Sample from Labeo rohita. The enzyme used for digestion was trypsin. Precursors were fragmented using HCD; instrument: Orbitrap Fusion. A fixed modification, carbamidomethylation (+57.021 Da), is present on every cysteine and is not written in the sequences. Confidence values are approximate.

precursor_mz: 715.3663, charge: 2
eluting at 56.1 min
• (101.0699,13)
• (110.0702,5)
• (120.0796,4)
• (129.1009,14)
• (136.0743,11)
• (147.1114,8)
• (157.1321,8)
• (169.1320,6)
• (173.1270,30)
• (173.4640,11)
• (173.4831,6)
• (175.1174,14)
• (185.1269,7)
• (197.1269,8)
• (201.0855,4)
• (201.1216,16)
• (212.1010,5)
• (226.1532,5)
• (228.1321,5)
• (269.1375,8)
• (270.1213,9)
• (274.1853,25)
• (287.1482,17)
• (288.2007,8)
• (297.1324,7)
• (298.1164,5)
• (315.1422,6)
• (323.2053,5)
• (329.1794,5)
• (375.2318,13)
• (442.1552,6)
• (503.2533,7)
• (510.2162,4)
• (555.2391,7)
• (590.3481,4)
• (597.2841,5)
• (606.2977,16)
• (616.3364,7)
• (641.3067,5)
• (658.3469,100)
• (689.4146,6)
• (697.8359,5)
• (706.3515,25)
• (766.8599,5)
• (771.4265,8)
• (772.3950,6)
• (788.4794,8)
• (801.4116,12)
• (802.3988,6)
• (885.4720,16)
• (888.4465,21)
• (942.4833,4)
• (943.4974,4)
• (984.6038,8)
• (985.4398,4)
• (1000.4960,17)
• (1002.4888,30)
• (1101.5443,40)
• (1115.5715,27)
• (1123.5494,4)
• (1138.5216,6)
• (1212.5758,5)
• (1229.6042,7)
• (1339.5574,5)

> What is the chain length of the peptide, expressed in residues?
Length: 12 residues.

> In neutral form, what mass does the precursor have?
Using (m/z − 1.00728) × 2, the mass is 1428.718 Da.

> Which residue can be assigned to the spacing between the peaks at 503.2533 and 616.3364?
Between the peaks lies a gap of 113.0831, matching leucine or isoleucine (L/I), for which the residue mass is 113.0841.

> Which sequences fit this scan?
QWLNSGQINDVR
How sure: 99%
Other candidates: -

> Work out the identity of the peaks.
y1 = 175.1174, y2 = 274.1853, y4 = 503.2533, y5 = 616.3364, y7 = 801.4116, y8 = 888.4465, y9 = 1002.4888, y10 = 1115.5715, b2 = 315.1422, b2-H2O = 297.1324, b2-NH3 = 298.1164, b10-H2O = 1138.5216, a1 = 101.0699, a2 = 287.1482, parent-H2O²⁺ = 706.3515

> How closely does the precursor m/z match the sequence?
Calculated m/z: 715.3628; error: +4.9 ppm.